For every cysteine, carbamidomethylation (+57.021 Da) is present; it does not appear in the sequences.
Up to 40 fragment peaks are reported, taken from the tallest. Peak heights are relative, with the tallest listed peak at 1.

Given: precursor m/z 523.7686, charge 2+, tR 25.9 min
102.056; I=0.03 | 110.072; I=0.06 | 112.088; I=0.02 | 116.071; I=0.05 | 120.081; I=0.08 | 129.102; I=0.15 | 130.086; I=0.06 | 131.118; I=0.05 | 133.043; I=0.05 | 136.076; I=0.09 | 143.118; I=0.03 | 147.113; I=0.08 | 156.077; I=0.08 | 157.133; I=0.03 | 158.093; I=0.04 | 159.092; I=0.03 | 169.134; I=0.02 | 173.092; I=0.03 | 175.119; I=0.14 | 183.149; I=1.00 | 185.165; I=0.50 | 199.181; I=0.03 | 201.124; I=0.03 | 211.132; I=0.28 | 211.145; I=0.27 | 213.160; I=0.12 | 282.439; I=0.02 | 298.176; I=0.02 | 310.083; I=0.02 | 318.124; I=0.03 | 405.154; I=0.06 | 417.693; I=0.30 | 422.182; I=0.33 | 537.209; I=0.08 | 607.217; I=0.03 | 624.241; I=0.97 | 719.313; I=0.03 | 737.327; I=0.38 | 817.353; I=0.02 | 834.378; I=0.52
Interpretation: VLPISDSCR, 99%
Modifications: only the fixed ones | Formula: C43H75N13O15S | Calculated monoisotopic mass: 1045.5226 Da | Mass error: +0.0 ppm | Share of listed intensity explained: 80% | Cleavages seen: 6 of 8 | Neutral mass: 1045.523 Da | Specificity: one end was not made by the enzyme | Order taken from the database: V1-L2, S7-C8
Peak assignments:
112.088,imm R-NH3
133.043,imm C(cam)
158.093,y1-NH3
175.119,y1
183.149,internal LP-CO
185.165,a2
201.124,internal IS
211.145,internal LP
213.160,b2
298.176,internal PIS
318.124,y2-NH3
405.154,y3-NH3
417.693,y7++
422.182,y3
537.209,y4
607.217,y5-NH3
624.241,y5
719.313,y6-H2O
737.327,y6
817.353,y7-NH3
834.378,y7

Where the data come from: In terms of species, the sample is from Macrostomum lignano. Protease for the digest: trypsin. Instrument = Q Exactive; fragmentation = HCD.